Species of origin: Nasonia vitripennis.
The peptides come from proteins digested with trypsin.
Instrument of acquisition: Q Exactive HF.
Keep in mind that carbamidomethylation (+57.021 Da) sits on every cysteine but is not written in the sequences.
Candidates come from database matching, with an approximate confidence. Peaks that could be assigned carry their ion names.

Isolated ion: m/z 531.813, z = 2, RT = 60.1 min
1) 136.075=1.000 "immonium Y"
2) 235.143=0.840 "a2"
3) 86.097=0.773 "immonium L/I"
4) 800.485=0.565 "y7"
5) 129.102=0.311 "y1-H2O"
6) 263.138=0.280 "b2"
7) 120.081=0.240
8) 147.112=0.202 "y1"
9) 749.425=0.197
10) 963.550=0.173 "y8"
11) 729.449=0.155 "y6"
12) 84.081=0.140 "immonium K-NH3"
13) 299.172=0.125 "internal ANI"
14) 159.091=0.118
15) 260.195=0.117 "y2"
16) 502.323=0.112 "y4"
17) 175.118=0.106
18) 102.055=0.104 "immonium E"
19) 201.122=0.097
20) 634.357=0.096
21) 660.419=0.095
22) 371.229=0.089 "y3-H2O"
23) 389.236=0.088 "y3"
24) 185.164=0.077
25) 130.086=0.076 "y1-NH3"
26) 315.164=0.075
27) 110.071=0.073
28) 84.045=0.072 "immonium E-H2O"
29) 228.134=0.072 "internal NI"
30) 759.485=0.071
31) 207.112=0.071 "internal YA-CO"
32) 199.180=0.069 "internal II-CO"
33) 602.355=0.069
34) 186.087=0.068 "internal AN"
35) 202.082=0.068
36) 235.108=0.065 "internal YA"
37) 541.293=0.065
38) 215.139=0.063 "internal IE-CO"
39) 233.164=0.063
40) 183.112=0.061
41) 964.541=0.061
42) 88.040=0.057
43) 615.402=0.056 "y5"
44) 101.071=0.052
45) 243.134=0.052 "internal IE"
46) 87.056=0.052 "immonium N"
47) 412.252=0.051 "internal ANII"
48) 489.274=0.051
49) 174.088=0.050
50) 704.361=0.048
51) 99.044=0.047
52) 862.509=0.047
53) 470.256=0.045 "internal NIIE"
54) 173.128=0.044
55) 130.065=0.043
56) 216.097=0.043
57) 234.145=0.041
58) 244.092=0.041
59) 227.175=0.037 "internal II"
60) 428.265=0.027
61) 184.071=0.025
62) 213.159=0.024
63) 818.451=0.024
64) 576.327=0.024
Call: VYANIIELK, almost certain
Calculated mass: 1061.6121 Da; Explained intensity: 72%; Bond coverage: 8 of 8; Residues the ladder does not order: none